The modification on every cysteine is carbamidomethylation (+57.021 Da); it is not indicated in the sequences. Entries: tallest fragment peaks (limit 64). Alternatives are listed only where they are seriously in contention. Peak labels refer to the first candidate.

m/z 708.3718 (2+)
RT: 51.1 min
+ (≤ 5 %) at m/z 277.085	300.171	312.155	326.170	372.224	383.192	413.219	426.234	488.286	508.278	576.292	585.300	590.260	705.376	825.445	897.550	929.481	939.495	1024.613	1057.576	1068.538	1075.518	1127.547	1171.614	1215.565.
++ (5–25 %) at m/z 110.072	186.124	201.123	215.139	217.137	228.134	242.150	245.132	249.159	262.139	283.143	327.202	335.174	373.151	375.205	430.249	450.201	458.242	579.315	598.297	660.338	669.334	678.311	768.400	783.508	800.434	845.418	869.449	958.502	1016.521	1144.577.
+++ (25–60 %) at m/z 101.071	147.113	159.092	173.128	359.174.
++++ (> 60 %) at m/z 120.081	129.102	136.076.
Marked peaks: 129.102 (y_1-H2O), 147.113 (y_1), 101.071 (Q immonium), 359.174 (b_3), 217.137 (a_2), 660.338 (y_6), 845.418 (y_8), 245.132 (b_2), 958.502 (y_9), 335.174 (y_3), 458.242 (b_4), 430.249 (a_4), 450.201 (y_4), 327.202 (LNV internal), 326.170 (PID internal), 1171.614 (y_11), 1057.576 (y_10), 383.192 (PIDG internal)
Best match: MLNVIGQPIDGMK (confidence 0.99)
PTMs: none | Error: -1.5 ppm | Matched intensity: 37% | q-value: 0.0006 | Order taken from the database: M1-L2, G6-Q7, P8-I9, G11-M12

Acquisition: The enzyme used for digestion was trypsin. Recorded on Q Exactive HF.